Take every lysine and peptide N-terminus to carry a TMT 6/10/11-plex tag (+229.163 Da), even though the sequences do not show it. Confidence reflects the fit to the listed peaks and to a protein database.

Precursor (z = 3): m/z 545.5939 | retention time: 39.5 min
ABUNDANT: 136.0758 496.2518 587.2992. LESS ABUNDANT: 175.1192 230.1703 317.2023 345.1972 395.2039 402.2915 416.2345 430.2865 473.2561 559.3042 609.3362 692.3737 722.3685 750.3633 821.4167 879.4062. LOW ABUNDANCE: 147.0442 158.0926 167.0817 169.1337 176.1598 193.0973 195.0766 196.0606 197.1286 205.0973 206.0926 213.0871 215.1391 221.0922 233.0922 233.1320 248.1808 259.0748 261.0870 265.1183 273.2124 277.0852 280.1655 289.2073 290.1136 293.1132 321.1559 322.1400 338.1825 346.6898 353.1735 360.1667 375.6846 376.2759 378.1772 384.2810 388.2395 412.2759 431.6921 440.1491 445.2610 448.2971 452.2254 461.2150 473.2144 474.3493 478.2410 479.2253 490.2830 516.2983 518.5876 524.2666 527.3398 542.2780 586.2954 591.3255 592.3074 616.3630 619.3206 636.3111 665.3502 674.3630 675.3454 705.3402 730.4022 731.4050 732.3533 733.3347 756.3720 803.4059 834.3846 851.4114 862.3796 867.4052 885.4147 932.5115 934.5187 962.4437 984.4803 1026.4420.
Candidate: DAGNYEM[+15.9949]ITGYR - firm, 99%
Backbone bonds with an ion: 11 of 11
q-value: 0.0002
Protein match: Glutamate dehydrogenase, mitochondrial (Gdh, P54385)
Organism: Drosophila melanogaster
Order taken from the database: none
Fragment annotation: 136.0758: Y immonium; 158.0926: y1-NH3; 175.1192: y1; 193.0973: internal-GY-CO; 197.1286: internal-IT-H2O; 215.1391: internal-IT; 221.0922: internal-GY; 230.1703: tag ion; 259.0748: internal-EM[+15.9949]-H2O; 265.1183: internal-YE-CO; 277.0852: internal-EM[+15.9949]; 293.1132: internal-YE; 317.2023: a1; 321.1559: y2-NH3; 322.1400: internal-TGY; 338.1825: y2; 345.1972: b1; 378.1772: y3-NH3; 388.2395: a2; 395.2039: y3; 416.2345: b2; 440.1491: internal-YEM[+15.9949]; 445.2610: a3; 473.2561: b3; 478.2410: y4-H2O; 479.2253: y4-NH3; 496.2518: y4; 559.3042: a4; 587.2992: b4; 591.3255: y5-H2O; 592.3074: y5-NH3; 609.3362: y5; 692.3737: y6-CH4SO; 722.3685: a5; 732.3533: b5-H2O; 733.3347: b5-NH3; 750.3633: b5; 756.3720: y6; 821.4167: y7-CH4SO; 851.4114: a6; 862.3796: b6-NH3; 867.4052: y7-H2O; 879.4062: b6; 885.4147: y7; 962.4437: b7-CH4SO; 984.4803: y8-CH4SO; 1026.4420: b7

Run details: Biological source: Drosophila melanogaster. Conditions of this sample: run type: fraction series; strain: w1118; material: thorax (skeletal muscle), male; mixed conditions: age 1 week and 8 weeks; fraction: 10. Protease used: trypsin. The mass spectrometer used was Orbitrap Fusion, with HCD as the fragmentation method.